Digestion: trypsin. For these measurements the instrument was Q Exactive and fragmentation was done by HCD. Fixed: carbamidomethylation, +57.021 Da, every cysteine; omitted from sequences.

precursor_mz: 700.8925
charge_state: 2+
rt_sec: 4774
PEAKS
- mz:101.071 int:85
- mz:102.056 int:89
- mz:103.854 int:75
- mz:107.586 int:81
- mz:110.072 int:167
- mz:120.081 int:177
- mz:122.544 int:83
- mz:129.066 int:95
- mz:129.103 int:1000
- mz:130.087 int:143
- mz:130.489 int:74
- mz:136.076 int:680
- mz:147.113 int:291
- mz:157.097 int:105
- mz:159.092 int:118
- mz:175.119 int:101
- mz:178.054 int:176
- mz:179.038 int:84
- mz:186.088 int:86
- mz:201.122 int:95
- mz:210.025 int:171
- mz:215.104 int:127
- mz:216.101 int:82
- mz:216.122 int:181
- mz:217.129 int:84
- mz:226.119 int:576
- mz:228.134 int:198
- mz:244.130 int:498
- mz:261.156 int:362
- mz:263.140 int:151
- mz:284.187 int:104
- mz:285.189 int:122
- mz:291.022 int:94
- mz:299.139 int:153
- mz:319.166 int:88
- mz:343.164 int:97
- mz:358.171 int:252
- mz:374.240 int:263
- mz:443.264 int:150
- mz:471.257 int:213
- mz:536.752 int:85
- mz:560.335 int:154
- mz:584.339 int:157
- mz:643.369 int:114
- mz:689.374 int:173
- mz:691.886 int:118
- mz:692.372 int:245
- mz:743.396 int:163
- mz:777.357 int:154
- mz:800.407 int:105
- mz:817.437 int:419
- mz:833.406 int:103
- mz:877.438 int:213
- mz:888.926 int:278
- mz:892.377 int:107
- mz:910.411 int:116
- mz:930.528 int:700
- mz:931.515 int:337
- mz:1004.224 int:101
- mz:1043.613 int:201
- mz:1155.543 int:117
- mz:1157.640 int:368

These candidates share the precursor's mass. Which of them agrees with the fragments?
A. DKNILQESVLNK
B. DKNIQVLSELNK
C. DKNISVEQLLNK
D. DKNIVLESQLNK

The answer is A, DKNILQESVLNK. The b and y ions that match come to 14 for A, 10 for B, 10 for C and 10 for D.

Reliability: 0.99
Annotation:
101.07: immonium Q
102.06: immonium E
129.10: y1-H2O
130.09: y1-NH3
147.11: y1
226.12: b2-H2O
228.13: internal NI
244.13: b2
261.16: y2
358.17: b3
374.24: y3
443.26: a4
471.26: b4
560.34: y5
584.34: b5
643.37: y11²⁺
689.37: y6
691.89: precursor-H2O²⁺
692.37: precursor-NH3²⁺
800.41: y7-NH3
817.44: y7
930.53: y8
1043.61: y9
1157.64: y10